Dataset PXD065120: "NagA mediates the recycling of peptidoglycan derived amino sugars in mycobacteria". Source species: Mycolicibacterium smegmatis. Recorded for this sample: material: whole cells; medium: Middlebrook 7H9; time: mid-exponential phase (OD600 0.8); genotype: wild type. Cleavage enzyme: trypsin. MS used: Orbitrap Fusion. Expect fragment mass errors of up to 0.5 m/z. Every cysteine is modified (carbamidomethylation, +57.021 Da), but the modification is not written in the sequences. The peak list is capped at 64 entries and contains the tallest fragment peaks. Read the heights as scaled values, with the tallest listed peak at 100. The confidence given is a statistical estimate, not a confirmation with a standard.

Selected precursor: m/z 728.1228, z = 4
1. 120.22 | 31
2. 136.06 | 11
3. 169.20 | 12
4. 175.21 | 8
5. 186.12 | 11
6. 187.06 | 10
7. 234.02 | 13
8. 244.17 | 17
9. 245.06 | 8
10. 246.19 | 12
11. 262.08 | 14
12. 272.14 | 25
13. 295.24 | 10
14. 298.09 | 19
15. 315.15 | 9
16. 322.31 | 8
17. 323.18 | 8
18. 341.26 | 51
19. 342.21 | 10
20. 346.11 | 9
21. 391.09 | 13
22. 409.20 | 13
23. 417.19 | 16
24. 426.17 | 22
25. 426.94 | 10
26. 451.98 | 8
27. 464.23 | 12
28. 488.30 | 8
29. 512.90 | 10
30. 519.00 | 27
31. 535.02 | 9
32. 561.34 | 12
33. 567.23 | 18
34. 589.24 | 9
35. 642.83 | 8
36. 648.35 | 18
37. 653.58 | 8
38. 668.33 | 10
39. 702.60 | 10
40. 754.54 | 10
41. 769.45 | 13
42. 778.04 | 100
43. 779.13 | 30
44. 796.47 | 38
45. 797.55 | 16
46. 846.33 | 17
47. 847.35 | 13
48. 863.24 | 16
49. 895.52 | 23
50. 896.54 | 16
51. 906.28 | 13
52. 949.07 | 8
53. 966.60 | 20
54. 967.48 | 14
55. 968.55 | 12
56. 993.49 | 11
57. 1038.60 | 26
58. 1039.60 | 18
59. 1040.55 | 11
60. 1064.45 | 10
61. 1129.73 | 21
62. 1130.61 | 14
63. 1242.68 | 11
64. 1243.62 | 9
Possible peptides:
- NVLHALGFDAFGLPAEQYAVQTGTHPR: 99%
PTMs: none
Formula: C132H197N37O38
Error: +0.0 ppm
Protein: Leucine--tRNA ligase (leuS, A0R7H5)
Protein positions: 102-128
Measured neutral mass: 2908.462 Da
Order not shown by the fragments: N1-H4, A5-L6, G7-A10, P14-Q17, G23-T24
Peaks accounted for:
mz,ion
120.22,immonium F
136.06,immonium Y
175.21,y1
186.12,a2
272.14,y2
409.20,y3
464.23,b4
567.23,y5
648.35,b6
668.33,y6
778.04,y14^2
796.47,y7
797.55,y7+i
863.24,y16^2
895.52,y8
896.54,y8+i
966.60,y9
1038.60,b10
1039.60,b10+i
1129.73,y10
1130.61,y10+i
1242.68,b12
1243.62,b12+i